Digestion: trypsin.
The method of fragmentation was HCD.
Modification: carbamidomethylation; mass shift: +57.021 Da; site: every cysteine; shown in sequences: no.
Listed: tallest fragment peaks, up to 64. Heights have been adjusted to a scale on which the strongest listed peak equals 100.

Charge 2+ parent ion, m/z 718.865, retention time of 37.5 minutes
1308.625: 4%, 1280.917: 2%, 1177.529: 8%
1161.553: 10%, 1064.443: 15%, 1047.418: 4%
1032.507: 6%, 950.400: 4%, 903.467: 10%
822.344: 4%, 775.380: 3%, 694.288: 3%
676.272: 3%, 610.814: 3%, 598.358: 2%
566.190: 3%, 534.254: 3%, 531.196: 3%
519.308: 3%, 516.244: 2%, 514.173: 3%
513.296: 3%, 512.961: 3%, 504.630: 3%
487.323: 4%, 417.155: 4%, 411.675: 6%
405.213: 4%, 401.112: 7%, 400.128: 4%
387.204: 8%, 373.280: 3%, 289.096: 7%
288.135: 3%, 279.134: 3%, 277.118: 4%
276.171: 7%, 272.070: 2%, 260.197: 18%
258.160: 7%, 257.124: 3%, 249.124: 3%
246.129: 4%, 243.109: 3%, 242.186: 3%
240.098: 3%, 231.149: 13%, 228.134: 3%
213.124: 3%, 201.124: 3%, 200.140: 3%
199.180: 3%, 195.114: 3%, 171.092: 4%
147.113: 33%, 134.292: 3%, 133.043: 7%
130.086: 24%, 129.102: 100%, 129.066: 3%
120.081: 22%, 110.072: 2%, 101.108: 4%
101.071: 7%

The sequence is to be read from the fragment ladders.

With m/z 718.865 and charge 2+, the precursor has a neutral mass of 1435.715 Da.

y series, read from the C-terminus, beginning at water plus a proton (19.018):
y1 147.113: +128.095 = K
y2 260.197: +113.084 = L/I
y3 373.280: +113.083 = L/I
y4 487.323: +114.043 = N
y ion 903.467: +416.144 = an unread stretch
y ion 1032.507: +129.040 = E
y ion 1161.553: +129.046 = E
y ion 1308.625: +147.072 = F
The last y ion falls 128.10 short of MH+, which corresponds to K

b series read N-terminus first; origin at a proton (1.007):
b2 276.171: +275.164 = a gap that may be F + K (this step gives no order)
b3 405.213: +129.042 = E
b4 534.254: +129.041 = E
b5 694.288: +160.034 = C(+57.02)
b6 822.344: +128.056 = Q
b7 950.400: +128.056 = Q
b8 1064.443: +114.043 = N
b9 1177.529: +113.086 = L/I
(MH+ - H2O) less the final b ion: 241.18 = a gap that may be K + L/I (this step gives no order)

Matched to KFEECQQNIIK, 1435.713 Da calc. The steps do not tell L from I, so the letters chosen there are not shown by the ladders.

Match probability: 0.99
Fragment matches: 147.113 [y1], 260.197 [y2], 373.280 [y3], 487.323 [y4], 903.467 [y7], 1032.507 [y8], 1161.553 [y9], 1308.625 [y10], 276.171 [b2], 405.213 [b3], 534.254 [b4], 694.288 [b5], 822.344 [b6], 411.675 [b6^2], 950.400 [b7], 1064.443 [b8], 1177.529 [b9], 129.102 [y1-H2O], 130.086 [y1-NH3], 242.186 [y2-H2O], 598.358 [y5-NH3], 258.160 [b2-H2O], 387.204 [b3-H2O], 516.244 [b4-H2O], 676.272 [b5-H2O], 1047.418 [b8-NH3], 101.108 [a1], 200.140 [internal NI-CO], 228.134 [internal NI], 243.109 [internal QN], 249.124 [internal FE-CO], 257.124 [internal QQ], 277.118 [internal FE], 289.096 [internal CQ], 417.155 [internal CQQ], 531.196 [internal CQQN], 566.190 [internal FEEC], 101.071 [imm(Q)], 120.081 [imm(F)], 133.043 [imm(C(cam))]